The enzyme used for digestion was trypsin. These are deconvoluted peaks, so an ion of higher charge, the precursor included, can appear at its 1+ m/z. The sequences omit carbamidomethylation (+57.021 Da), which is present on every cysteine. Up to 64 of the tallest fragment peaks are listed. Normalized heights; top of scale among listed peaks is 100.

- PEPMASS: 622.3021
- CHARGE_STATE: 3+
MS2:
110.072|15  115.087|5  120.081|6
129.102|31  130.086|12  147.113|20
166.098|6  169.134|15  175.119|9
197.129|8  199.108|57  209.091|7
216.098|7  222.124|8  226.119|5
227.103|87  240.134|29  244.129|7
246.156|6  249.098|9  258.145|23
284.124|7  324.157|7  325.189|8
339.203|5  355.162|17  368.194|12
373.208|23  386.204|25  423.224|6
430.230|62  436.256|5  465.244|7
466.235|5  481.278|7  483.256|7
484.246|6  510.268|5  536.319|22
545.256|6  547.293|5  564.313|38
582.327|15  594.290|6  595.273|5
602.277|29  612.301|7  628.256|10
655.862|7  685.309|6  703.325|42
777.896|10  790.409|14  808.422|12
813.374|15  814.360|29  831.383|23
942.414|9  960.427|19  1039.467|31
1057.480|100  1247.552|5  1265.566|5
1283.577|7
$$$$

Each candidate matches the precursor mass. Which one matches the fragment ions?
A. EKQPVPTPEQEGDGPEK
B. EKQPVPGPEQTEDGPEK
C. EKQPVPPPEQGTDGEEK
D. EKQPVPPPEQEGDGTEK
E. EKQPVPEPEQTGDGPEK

Final answer: E, EKQPVPEPEQTGDGPEK.

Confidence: 99%
What each peak is: y1-H2O+ 129.10 | y1-NH3+ 130.09 | y1+ 147.11 | int. PV-CO 169.13 | int. PV 197.13 | int. PE-CO 199.11 | int. PE-H2O 209.09 | int. QP 226.12 | int. PE 227.10 | b2-H2O+ 240.13 | b2+ 258.15 | int. GPE 284.12 | int. PEP 324.16 | int. QPV 325.19 | int. PEQ 355.16 | b3-H2O+ 368.19 | y3+ 373.21 | b3+ 386.20 | int. PVPE 423.22 | y4+ 430.23 | b4-H2O+ 465.24 | b4+ 483.26 | y5+ 545.26 | b5-H2O+ 564.31 | b5+ 582.33 | y6+ 602.28 | int. PEQTGD 628.26 | y7-H2O+ 685.31 | y7+ 703.33 | b7-H2O+ 790.41 | b7+ 808.42 | y8-H2O+ 813.37 | y8-NH3+ 814.36 | y8+ 831.38 | y9-H2O+ 942.41 | y9+ 960.43 | y10-H2O+ 1039.47 | y10+ 1057.48 | y12-H2O+ 1265.57 | y12+ 1283.58